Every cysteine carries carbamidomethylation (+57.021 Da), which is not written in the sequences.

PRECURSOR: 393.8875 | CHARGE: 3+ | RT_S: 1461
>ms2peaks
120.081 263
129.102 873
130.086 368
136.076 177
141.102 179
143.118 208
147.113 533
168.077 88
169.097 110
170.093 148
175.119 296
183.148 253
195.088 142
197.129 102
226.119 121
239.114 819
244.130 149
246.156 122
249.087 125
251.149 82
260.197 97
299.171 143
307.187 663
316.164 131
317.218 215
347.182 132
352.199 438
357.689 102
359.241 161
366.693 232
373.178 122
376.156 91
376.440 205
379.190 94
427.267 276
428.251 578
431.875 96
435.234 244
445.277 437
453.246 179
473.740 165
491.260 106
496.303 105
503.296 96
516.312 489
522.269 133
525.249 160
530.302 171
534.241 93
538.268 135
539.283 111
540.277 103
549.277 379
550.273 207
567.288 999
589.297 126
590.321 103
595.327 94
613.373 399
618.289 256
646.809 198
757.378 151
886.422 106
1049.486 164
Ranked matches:
1. THITNPAQGLK, high
Formula: C51H86N16O16; Precursor mass error: -0.1 ppm; Bonds covered: 9 of 10; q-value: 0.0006; Source protein: Hephaestin (cp, A0A8C4EIT7); Position in protein: 242-252; Precursor neutral mass: 1178.641 Da; Order not fixed by the main ion series: T1-H2
Labelled peaks:
| m/z | ion |
|---|---|
| 147.113 | y1 |
| 260.197 | y2 |
| 317.218 | y3 |
| 445.277 | y4 |
| 516.312 | y5 |
| 613.373 | y6 |
| 307.187 | y6(2+) |
| 239.114 | b2 |
| 352.199 | b3 |
| 453.246 | b4 |
| 567.288 | b5 |
| 129.102 | y1-H2O |
| 130.086 | y1-NH3 |
| 427.267 | y4-H2O |
| 428.251 | y4-NH3 |
| 435.234 | b4-H2O |
| 549.277 | b5-H2O |
| 141.102 | internal-PA-CO |
| 169.097 | internal-PA |
| 251.149 | internal-HI |
| 299.171 | internal-QGL |

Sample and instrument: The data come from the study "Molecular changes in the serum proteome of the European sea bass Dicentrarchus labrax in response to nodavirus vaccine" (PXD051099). organism=Dicentrarchus labrax. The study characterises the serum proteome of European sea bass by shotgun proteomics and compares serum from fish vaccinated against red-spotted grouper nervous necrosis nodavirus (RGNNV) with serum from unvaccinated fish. Experimental condition: material: blood serum. Peptides were generated by digestion with trypsin. Recorded on Orbitrap Exploris 480.